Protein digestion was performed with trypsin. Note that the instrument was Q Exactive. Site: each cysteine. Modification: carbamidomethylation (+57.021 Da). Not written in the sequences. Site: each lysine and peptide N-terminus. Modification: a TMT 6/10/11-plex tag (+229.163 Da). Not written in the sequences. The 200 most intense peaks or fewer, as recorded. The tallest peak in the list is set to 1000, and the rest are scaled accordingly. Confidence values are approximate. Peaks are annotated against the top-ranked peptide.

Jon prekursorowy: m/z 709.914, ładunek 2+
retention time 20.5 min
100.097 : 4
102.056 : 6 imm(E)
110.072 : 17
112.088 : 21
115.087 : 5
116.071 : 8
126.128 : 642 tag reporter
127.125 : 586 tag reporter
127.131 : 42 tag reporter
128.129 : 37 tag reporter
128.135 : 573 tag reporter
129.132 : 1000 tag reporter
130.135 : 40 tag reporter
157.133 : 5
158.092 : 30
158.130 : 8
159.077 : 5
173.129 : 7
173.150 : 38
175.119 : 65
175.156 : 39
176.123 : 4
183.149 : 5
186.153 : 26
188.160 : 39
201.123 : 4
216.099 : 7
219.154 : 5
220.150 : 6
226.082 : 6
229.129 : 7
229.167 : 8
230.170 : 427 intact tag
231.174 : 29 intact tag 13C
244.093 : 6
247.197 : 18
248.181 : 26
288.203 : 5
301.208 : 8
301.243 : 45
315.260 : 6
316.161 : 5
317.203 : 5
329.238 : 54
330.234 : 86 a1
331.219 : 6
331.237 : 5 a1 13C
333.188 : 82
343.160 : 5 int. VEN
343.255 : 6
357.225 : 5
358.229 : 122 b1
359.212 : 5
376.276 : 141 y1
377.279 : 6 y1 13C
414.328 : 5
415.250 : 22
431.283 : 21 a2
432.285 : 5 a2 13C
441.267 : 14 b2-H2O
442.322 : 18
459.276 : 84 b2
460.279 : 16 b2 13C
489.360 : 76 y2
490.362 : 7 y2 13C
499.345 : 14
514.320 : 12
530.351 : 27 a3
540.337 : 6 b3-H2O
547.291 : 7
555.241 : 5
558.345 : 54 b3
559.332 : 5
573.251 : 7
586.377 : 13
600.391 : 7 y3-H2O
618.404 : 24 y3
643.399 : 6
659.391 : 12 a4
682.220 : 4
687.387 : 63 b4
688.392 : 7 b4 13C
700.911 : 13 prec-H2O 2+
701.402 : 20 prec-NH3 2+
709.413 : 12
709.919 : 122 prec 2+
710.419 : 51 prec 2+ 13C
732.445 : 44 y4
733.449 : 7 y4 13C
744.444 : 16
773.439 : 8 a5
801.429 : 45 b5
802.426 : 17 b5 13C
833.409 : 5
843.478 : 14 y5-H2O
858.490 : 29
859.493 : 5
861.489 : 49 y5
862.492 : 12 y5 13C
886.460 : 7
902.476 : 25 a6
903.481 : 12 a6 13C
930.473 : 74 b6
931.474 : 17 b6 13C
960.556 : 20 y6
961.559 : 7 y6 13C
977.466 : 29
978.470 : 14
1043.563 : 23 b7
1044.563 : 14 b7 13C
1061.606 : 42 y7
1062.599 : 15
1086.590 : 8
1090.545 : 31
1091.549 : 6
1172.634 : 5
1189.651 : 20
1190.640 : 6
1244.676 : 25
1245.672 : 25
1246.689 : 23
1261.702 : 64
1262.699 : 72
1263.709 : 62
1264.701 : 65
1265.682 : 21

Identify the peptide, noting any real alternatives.
QTVENELK - 99%
Another precursor seems to contribute: VIGSGTNLDSAR, 2+, precursor 709.89. Ions: y1 175.119, y3 333.188, b2 442.322, b3 499.345, b4 586.377, b5 643.399, b6 744.444, y8 833.409, b7 858.490, y10 977.466, y11 1090.545, b11 1244.676